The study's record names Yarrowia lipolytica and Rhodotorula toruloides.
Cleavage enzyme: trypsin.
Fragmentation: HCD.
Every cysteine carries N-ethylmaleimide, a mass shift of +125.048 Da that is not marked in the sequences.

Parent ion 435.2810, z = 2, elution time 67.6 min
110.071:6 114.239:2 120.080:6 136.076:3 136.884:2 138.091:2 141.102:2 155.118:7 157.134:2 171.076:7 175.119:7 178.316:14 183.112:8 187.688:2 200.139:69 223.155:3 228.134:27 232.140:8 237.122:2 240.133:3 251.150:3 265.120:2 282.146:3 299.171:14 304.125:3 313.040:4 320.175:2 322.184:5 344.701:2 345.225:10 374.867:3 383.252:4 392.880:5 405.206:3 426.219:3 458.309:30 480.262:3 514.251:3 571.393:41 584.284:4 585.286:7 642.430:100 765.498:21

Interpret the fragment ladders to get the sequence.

Precursor m/z 435.2810 at 2+ works out to 868.547 Da neutral mass.

For the y series, read from the C-terminus and start from water plus a proton (19.018):
y1 175.119: +156.101 = R
y2 232.140: +57.021 = G
y3 345.225: +113.085 = L/I
y4 458.309: +113.084 = L/I
y5 571.393: +113.084 = L/I
y6 642.430: +71.037 = A
Intact peptide (MH+) less the final y ion: 227.12 = possibly A + R, or L/I + N, or Q + V (order not shown)

Take a proton (1.007) as the start and read the b series from the N-terminus:
b2 228.134: +227.127 = possibly A + R, or L/I + N, or Q + V (order not shown)
b3 299.171: +71.037 = A

Sequence with mass gaps: {227.127}ALLLGR. L = Leu or Ile.

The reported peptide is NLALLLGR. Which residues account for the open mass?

227.127 = NL (calculated 227.127)
Peptide mass: 868.549 Da (calculated).

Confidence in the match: very strong, 99%
Ion assignments:
y1+	175.12
a2+	200.14
b2+	228.13
y2+	232.14
b3-NH3+	282.15
b3+	299.17
y3+	345.23
y4+	458.31
y5+	571.39
y6+	642.43